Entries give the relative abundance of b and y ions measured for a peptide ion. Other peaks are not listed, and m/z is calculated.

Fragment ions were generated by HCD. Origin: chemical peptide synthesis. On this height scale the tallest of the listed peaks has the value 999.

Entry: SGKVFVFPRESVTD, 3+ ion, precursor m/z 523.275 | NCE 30
[
134.045|939 [y(1)]
145.061|20 [b(2)]
235.092|999 [y(2)]
273.156|310 [b(3)]
309.684|18 [b(6)++]
372.224|632 [b(4)]
383.218|17 [b(7)++]
402.198|29 [y(7)++]
475.733|15 [y(8)++]
509.795|16 [b(9)++]
519.293|320 [b(5)]
574.317|60 [b(10)++]
617.833|686 [b(11)++]
618.361|775 [b(6)]
667.367|510 [b(12)++]
717.891|180 [b(13)++]
765.429|93 [b(7)]
803.389|338 [y(7)]
950.458|44 [y(8)]
1234.658|57 [b(11)]
]

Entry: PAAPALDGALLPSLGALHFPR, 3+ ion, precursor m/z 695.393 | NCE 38
[
169.097|464 [b(2)]
175.119|108 [y(1)]
240.134|172 [b(3)]
272.172|141 [y(2)]
278.653|57 [y(4)++]
337.187|57 [b(4)]
370.714|13 [y(6)++]
399.224|50 [y(7)++]
408.224|102 [b(5)]
419.240|116 [y(3)]
455.767|47 [y(8)++]
499.283|60 [y(9)++]
521.308|65 [b(6)]
547.809|233 [y(10)++]
556.299|173 [y(4)]
604.351|26 [y(11)++]
636.335|45 [b(7)]
669.383|89 [y(5)]
693.357|128 [b(8)]
740.420|68 [y(6)]
764.394|213 [b(9)]
797.442|360 [y(7)]
877.478|122 [b(10)]
910.526|118 [y(8)]
990.562|50 [b(11)]
997.558|191 [y(9)]
1094.611|999 [y(10)]
1207.695|115 [y(11)]
1320.779|36 [y(12)]
]

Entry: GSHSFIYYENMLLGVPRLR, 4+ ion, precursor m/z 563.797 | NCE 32
[
175.119|208 [y(1)]
271.182|60 [y(4)++]
282.120|47 [b(3)]
349.227|162 [y(6)++]
369.152|43 [b(4)]
405.769|410 [y(7)++]
462.311|612 [y(8)++]
516.220|135 [b(5)]
527.831|370 [y(9)++]
541.357|57 [y(4)]
584.853|999 [y(10)++]
629.304|396 [b(6)]
649.374|962 [y(11)++]
730.906|669 [y(12)++]
732.386|243 [y(18)+++]
792.367|355 [b(7)]
812.437|169 [y(13)++]
955.431|78 [b(8)]
]

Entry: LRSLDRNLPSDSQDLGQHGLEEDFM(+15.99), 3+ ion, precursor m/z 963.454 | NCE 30
[
166.053|350 [y(1)]
270.192|38 [b(2)]
313.122|240 [y(2)]
428.149|55 [y(3)]
428.243|119 [b(7)++]
484.785|125 [b(8)++]
585.336|268 [b(5)]
634.341|999 [b(11)++]
677.857|54 [b(12)++]
741.887|101 [b(13)++]
799.400|898 [b(14)++]
855.942|125 [b(15)++]
884.453|144 [b(16)++]
948.482|591 [b(17)++]
993.398|129 [y(8)]
1017.012|354 [b(18)++]
1045.522|110 [b(19)++]
1102.064|82 [b(20)++]
1166.586|128 [b(21)++]
1267.675|49 [b(11)]
1288.620|188 [b(23)++]
1291.562|84 [y(11)]
]

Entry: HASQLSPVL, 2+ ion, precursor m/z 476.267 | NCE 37
[
132.102|280 [y(1)]
209.103|784 [b(2)]
212.601|64 [b(4)++]
231.170|97 [y(2)]
296.135|198 [b(3)]
312.659|170 [b(6)++]
328.223|194 [y(3)]
361.185|39 [b(7)++]
424.194|999 [b(4)]
537.278|465 [b(5)]
624.310|515 [b(6)]
721.363|22 [b(7)]
820.431|31 [b(8)]
]

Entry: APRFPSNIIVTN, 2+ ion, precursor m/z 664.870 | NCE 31
[
133.061|343 [y(1)]
234.108|731 [y(2)]
325.198|28 [b(3)]
333.177|108 [y(3)]
385.701|189 [b(7)++]
442.243|589 [b(8)++]
446.261|14 [y(4)]
472.267|36 [b(4)]
498.785|168 [b(9)++]
548.319|33 [b(10)++]
598.843|54 [b(11)++]
656.352|34 [b(6)]
673.388|9 [y(6)]
770.394|645 [b(7)]
883.478|999 [b(8)]
996.562|782 [b(9)]
1095.631|609 [b(10)]
1196.679|36 [b(11)]
]

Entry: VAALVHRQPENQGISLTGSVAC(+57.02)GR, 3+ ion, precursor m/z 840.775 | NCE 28
[
171.113|152 [b(2)]
175.119|40 [y(1)]
232.140|38 [y(2)]
242.150|332 [b(3)]
355.234|289 [b(4)]
392.171|34 [y(3)]
438.264|65 [b(8)++]
454.302|90 [b(5)]
463.208|139 [y(4)]
486.791|26 [b(9)++]
551.312|136 [b(10)++]
562.277|81 [y(5)]
591.361|128 [b(6)]
608.333|146 [b(11)++]
649.309|101 [y(6)]
672.363|236 [b(12)++]
700.873|628 [b(13)++]
706.330|556 [y(7)]
747.462|137 [b(7)]
757.415|485 [b(14)++]
800.931|271 [b(15)++]
807.378|774 [y(8)]
823.402|166 [y(16)++]
857.473|102 [b(16)++]
875.521|273 [b(8)]
887.431|28 [y(17)++]
907.997|122 [b(17)++]
920.462|261 [y(9)]
936.508|62 [b(18)++]
965.482|331 [y(18)++]
980.024|34 [b(19)++]
1007.494|999 [y(10)]
1029.558|29 [b(20)++]
1034.011|725 [y(19)++]
1083.545|342 [y(20)++]
1101.616|54 [b(10)]
1120.578|156 [y(11)]
1140.087|108 [y(21)++]
1175.606|98 [y(22)++]
1177.599|241 [y(12)]
1211.124|26 [y(23)++]
1215.659|69 [b(11)]
1305.658|43 [y(13)]
1343.718|25 [b(12)]
1400.739|36 [b(13)]
1419.701|57 [y(14)]
1513.823|26 [b(14)]
1548.744|22 [y(15)]
]